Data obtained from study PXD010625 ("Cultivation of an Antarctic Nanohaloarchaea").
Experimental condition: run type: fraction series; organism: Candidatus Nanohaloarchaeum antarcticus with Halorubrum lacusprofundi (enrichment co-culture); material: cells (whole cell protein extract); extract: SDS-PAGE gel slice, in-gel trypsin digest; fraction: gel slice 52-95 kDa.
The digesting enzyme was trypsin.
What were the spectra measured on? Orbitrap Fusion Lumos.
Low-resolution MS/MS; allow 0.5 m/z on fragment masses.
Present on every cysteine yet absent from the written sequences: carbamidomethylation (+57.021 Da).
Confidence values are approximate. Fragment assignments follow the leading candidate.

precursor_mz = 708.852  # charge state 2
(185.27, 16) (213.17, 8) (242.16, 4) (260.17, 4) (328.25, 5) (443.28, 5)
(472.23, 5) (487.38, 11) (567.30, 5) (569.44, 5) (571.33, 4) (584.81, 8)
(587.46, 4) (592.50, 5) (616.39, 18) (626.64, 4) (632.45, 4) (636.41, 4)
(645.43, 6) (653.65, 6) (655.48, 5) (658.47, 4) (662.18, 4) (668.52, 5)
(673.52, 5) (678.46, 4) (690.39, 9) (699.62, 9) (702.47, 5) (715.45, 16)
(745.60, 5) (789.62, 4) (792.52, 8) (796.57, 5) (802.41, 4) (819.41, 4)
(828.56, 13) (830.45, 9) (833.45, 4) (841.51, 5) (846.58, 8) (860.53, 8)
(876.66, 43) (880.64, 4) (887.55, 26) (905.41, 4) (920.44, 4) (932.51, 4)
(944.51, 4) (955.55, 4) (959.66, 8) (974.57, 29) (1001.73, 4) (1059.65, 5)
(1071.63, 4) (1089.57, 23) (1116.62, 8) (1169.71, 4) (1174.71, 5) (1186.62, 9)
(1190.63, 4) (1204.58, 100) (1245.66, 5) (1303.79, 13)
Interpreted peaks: a2+ (185.27), b2+ (213.17), b3+ (328.25), b4+ (443.28), y5+ (487.38), b6-H2O+ (569.44), b6+ (587.46), y6+ (616.39), prec-H2O++ (699.62), b7+ (702.47), y7+ (715.45), y8+ (830.45), y9+ (887.55), y10+ (974.57), y11-H2O+ (1071.63), y11+ (1089.57), y12-H2O+ (1186.62), y12+ (1204.58), y13+ (1303.79)
Match: IVDDSGDVEGAIAR [99%]
Mods: none | Chemical formula: C58H97N17O24 | Theoretical neutral mass: 1415.6892 Da | Matched intensity: 54% | Bonds covered: 9 of 13 | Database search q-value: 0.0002 | Measured neutral mass: 1415.689 Da | Residues whose order the peaks leave open: G10-R14